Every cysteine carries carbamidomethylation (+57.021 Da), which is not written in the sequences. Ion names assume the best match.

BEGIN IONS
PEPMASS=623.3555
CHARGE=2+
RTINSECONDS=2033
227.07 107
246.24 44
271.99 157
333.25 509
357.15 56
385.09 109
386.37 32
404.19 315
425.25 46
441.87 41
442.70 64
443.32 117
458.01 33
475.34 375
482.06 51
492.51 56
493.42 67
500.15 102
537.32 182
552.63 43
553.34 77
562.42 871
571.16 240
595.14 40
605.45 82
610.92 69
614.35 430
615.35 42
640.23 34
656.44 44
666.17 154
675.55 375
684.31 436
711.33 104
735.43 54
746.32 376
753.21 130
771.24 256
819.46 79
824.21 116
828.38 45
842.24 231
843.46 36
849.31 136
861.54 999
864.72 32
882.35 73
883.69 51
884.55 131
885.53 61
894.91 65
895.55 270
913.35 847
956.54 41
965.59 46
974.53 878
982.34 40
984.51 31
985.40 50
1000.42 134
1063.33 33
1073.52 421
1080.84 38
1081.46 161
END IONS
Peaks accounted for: y9 at 861.54; y10 at 974.53; y6 at 562.42; b10 at 913.35; y3 at 333.25; b7 at 684.31; p-H2O^2 at 614.35; y11 at 1073.52; y8 at 746.32; y5 at 475.34; y7 at 675.55; y4 at 404.19; b10-H2O at 895.55; b8 at 771.24; b6 at 571.16; b9 at 842.24; y11^2 at 537.32; b12-H2O at 1081.46; b3 at 271.99; b7-H2O at 666.17; b11 at 1000.42; b8-H2O at 753.21; b9-H2O at 824.21; b4 at 385.09; b5 at 500.15; b6-H2O at 553.34; a4 at 357.15; b5-H2O at 482.06; y2 at 246.24; y10-H2O at 956.54; b11-H2O at 982.34
ID: TAVLDALSAASVK (99%)
Modified residues: none
Calculated monoisotopic mass: 1244.6976 Da
Cleavages seen: 10 of 12
Source protein: Copper amine oxidase-like N-terminal domain-containing protein (CLNEO_01590, A0A136WHZ4)
Protein's organism: Anaerotignum neopropionicum
Cleavage: one end was not made by the enzyme

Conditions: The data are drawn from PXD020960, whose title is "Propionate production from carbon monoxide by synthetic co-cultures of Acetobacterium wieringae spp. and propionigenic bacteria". The study covers Acetobacterium wieringae and Anaerotignum neopropionicum DSM 3847. Cell pellets lysed in SDS buffer with sonication; 60 µg protein run shortly on SDS-PAGE, lane cut into four slices, reduced, alkylated, in-gel trypsin digested, C18 cleanup; nanoLC C18 reversed phase, LTQ-Orbitrap XL positive mode, data-dependent CID MS/MS, label-free quantitation. Recorded for this sample: strain: Acetobacterium wieringae strain JM + Anaerotignum neopropionicum DSM 3847; material: cell pellet; treatment: carbon monoxide with 20 mM acetate; medium: basal medium with 1 mM formate, 0.1 g/L yeast extract, 20 mM acetate, CO/N2/CO2 (50:30:20) headspace; time: day 15; extract: SDS lysate, in-gel trypsin digest; fraction: gel slice 1. Peptides were produced with trypsin as the protease. MS2 fragmentation method: CID. Fragments were measured at unit resolution, so match them within 0.5 m/z.